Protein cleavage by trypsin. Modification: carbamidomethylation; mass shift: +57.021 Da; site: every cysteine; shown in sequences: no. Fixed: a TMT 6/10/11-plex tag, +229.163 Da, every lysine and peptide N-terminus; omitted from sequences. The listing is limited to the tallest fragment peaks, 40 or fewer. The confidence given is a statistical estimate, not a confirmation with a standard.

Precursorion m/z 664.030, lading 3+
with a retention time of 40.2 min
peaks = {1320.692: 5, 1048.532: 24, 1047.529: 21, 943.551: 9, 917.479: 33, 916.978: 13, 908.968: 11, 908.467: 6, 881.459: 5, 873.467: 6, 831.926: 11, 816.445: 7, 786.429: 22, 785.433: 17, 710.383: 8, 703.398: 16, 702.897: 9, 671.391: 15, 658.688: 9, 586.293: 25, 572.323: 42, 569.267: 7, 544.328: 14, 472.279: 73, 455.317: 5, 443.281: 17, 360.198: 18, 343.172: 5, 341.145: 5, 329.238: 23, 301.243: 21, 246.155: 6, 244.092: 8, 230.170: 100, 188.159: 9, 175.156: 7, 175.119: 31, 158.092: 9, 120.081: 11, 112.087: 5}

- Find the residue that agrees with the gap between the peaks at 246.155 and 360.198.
  The interval measures 114.043 and matches asparagine (N), residue mass 114.043.

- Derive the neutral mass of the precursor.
  Neutral mass = 3 × (m/z − 1.00728) = 1989.068 Da.

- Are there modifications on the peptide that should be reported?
  No reportable modification.

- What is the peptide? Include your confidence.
  VNEVNFDKPENAR (near certain)

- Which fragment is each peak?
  {"112.087": "immonium R-17", "120.081": "immonium F", "158.092": "y1-17", "175.119": "y1", "230.170": "intact tag", "244.092": "internal NE", "246.155": "y2", "301.243": "a1", "329.238": "b1", "341.145": "internal PEN", "343.172": "y3-17", "360.198": "y3", "443.281": "b2", "455.317": "internal KP", "472.279": "y6(2+)", "544.328": "a3", "569.267": "y5-17", "572.323": "b3", "586.293": "y5", "671.391": "b4", "702.897": "b8(2+)", "785.433": "b5", "943.551": "y6", "1047.529": "b7", "1048.532": "b7 isotope"}